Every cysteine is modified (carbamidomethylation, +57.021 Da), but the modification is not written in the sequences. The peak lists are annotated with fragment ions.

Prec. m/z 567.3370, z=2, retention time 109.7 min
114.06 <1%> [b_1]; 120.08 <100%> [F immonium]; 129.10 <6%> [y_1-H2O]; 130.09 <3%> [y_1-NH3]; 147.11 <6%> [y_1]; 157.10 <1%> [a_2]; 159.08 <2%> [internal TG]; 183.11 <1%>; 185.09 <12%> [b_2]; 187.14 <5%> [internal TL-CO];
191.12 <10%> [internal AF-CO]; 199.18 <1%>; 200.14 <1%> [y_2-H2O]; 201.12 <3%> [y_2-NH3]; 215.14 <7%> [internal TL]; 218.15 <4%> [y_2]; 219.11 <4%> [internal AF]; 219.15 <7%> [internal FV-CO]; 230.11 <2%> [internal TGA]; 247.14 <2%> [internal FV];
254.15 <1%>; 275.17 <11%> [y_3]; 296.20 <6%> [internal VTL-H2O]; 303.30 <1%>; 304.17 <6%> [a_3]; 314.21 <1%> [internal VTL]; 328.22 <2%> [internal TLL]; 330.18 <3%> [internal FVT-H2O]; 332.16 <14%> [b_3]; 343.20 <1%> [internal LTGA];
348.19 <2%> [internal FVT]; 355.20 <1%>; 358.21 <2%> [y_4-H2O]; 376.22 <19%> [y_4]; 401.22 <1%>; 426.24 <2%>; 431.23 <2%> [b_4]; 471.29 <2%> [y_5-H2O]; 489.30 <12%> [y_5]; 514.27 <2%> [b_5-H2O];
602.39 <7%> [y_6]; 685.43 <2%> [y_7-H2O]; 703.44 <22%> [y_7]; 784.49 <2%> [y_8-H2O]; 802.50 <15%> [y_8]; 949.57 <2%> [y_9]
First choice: (+42.01)-AAFVTLLTGAK
Reliability: 0.90
Other candidates: none
Mods: acetylation on the N-terminus; Formula: C53H88N12O15; Monoisotopic mass: 1132.6492 Da; Mass error: +9.0 ppm; Matched intensity: 97%; Neutral mass: 1132.659 Da; Order not shown by the fragments: none

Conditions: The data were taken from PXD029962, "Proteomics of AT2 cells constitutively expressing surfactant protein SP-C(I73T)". This one is from Mus musculus. Recorded for this sample: strain: C57BL/6J; material: isolated lung alveolar type 2 cells; genotype: wild type (WT/CreERT). The protein sample was treated with trypsin for digestion. Instrument: Q Exactive HF, HCD.